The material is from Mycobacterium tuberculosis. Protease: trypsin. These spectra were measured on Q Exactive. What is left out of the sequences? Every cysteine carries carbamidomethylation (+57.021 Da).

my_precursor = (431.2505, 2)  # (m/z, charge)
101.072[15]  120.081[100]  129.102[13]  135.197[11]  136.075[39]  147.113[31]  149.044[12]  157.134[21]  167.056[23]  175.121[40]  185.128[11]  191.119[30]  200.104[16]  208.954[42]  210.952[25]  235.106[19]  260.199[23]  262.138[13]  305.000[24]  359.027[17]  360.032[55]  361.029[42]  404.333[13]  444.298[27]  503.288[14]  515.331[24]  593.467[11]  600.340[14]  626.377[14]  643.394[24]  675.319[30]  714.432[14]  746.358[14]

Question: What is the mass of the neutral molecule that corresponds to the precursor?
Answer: 860.486 Da, found by subtracting 1.00728 from the m/z and multiplying the difference by 2.

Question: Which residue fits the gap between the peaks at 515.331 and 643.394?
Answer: Delta = 128.063; match: glutamine (Q) (residue mass 128.059).

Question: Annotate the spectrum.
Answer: Q immonium = 101.072, F immonium = 120.081, y1 = 175.121, a2 = 191.119, y4 = 444.298, y5 = 515.331, y6 = 643.394, y7 = 714.432

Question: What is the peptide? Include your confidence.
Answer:
1. FAQALVGR: 99%

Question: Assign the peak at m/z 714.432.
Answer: The ion at m/z 714.432 is y7, corresponding to the last 7 residues (AQALVGR), charge 1+.

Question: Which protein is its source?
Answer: Aspartate carbamoyltransferase catalytic subunit (pyrB, P9WIT7), residues 27 to 34.

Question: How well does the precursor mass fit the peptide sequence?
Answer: The mass error is -0.5 ppm, as the calculated m/z is 431.2507.

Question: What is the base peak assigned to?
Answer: m/z 120.081: F immonium, the immonium ion of phenylalanine.